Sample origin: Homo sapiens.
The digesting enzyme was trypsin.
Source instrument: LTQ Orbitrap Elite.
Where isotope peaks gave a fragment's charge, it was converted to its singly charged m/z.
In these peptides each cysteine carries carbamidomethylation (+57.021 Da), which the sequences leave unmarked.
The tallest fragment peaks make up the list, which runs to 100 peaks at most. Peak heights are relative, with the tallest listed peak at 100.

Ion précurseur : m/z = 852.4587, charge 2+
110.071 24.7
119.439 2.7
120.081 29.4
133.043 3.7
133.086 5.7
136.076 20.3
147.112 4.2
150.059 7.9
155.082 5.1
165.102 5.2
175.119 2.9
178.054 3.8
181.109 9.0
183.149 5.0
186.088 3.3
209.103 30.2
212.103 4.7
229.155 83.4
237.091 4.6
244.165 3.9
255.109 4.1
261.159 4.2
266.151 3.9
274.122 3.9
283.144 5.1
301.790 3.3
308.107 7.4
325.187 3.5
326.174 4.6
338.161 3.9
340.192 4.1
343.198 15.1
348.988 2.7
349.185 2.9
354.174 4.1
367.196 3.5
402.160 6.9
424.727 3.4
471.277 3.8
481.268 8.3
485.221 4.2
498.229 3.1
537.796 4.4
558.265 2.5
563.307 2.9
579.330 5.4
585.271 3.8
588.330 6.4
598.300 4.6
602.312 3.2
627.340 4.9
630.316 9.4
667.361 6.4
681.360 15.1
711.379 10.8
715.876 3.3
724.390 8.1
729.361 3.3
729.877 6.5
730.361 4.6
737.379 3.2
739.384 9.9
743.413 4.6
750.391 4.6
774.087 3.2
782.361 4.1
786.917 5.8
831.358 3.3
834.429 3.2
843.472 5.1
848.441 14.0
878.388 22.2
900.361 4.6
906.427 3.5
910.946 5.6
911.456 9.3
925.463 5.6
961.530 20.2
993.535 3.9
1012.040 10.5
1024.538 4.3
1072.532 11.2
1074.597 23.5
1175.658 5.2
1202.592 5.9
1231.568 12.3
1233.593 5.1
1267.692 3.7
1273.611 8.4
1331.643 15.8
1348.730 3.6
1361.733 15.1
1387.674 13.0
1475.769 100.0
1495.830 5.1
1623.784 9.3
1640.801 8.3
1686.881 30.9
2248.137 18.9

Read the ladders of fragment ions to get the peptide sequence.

The neutral mass is 1702.903 Da for the 2+ precursor at m/z 852.4587.

From a start of water plus a proton (19.018), the y ions read from the C-terminal end:
y2 229.155: +210.137 = possibly L/I + P (order not shown)
y3 343.198: +114.043 = N
y? 630.316: +287.118 = possibly T + W (order not shown)
y? 993.535: +363.219 = residues not identified by this step
y? 1348.730: +355.195 = residues not identified by this step
Last y -> MH+ (whole peptide): 355.18 = residues not identified by this step

b ions read from the N-terminal end; the starting point is a proton (1.007):
b2 209.103: +208.096 = possibly A + H (order not shown)
b4 485.221: +276.118 = possibly E + F (order not shown)
b5 598.300: +113.079 = L/I
b6 711.379: +113.079 = L/I
b7 848.441: +137.062 = H
b8 961.530: +113.089 = L/I
b9 1074.597: +113.067 = L/I
b10 1175.658: +101.061 = T
b? 1361.733: +186.075 = possibly W, or A + D, or E + G (order not shown)
b? 1475.769: +114.036 = N
MH+ less water exceeds the last b ion by 210.13, corresponding to possibly L/I + P (order not shown)

Joining the ladders at b 209.103 and y 1348.730: 147.08 = F
Joining the ladders at b 485.221 and y 1348.730: 129.03 = E

The steps fix (208.096 Da)FELLHLLT(186.075 Da)N(210.137 Da), where a mass stands for residues that they leave open. I and L are not distinguished.

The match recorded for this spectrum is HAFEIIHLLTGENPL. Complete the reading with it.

Gap 208.096 -> HA (208.096)
Gap 186.075 -> GE (186.064)
Gap 210.137 -> PL (210.137)
Calculated mass 1702.904 Da; observed 1702.903 Da.

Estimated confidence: 99%
Annotated peaks:
* 110.071 = immonium H
* 120.081 = immonium F
* 181.109 = a2
* 209.103 = b2
* 212.103 = NP internal
* 229.155 = y2
* 325.187 = y3-18
* 326.174 = y3-17
* 338.161 = b3-18
* 343.198 = y3
* 402.160 = TGEN internal
* 424.727 = b7^2
* 481.268 = b8^2
* 485.221 = b4
* 579.330 = b10-18^2
* 588.330 = b10^2
* 598.300 = b5
* 630.316 = y6
* 681.360 = b12^2
* 711.379 = b6
* 729.877 = b13-17^2
* 786.917 = b14^2
* 848.441 = b7
* 961.530 = b8
* 993.535 = y9
* 1074.597 = b9
* 1175.658 = b10
* 1348.730 = y12
* 1361.733 = b12
* 1475.769 = b13
* 1495.830 = y13